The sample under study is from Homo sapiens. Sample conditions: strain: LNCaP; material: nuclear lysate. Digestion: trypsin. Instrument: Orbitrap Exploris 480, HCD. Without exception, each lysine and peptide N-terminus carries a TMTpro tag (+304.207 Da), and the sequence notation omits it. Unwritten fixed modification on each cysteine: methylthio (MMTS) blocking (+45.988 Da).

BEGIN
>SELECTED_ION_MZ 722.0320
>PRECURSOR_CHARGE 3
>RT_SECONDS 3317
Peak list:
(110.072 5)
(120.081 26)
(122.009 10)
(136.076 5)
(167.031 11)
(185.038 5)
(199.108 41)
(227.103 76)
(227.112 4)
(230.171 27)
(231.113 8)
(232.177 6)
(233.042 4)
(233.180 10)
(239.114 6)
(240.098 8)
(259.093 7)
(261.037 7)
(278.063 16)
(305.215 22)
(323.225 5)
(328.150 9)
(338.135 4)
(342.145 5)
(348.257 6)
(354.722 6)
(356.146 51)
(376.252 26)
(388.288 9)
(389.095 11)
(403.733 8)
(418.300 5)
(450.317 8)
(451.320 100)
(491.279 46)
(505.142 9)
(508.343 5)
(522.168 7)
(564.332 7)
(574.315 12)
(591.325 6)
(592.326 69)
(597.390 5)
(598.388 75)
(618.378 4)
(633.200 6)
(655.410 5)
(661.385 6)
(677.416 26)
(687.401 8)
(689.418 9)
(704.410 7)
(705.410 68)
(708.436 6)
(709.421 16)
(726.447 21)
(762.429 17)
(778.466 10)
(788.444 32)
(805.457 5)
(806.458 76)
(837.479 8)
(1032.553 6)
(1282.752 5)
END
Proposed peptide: ADTLTPEECQQFK (0.99)
Molecular formula: C81[13C]14H152N18[15N]4O30S2
Cleavages seen: 9 of 12
Source protein: Septin-7 (SEPTIN7, Q16181)
Residues: 196-208
Taxon: Homo sapiens
Observed mass: 2163.074 Da
Order not fixed by the main ion series: P6-E7, E8-Q10
Fragment matches: imm. F (120.081), TP internal (199.108), PE internal (227.103), EE internal (259.093), CQ internal (278.063), intact tag (305.215), TPE internal (328.150), PEE-H2O internal (338.135), a1 (348.257), PEE internal (356.146), b1 (376.252), y1 (451.320), b2 (491.279), PEEC internal (505.142), a3 (564.332), b3-H2O (574.315), b3 (592.326), y2 (598.388), PEECQ internal (633.200), a4 (677.416), b4-H2O (687.401), b4 (705.410), y3-H2O (708.436), y3-NH3 (709.421), y3 (726.447), a5 (778.466), b5-H2O (788.444), b5 (806.458), y4-NH3 (837.479), b7 (1032.553)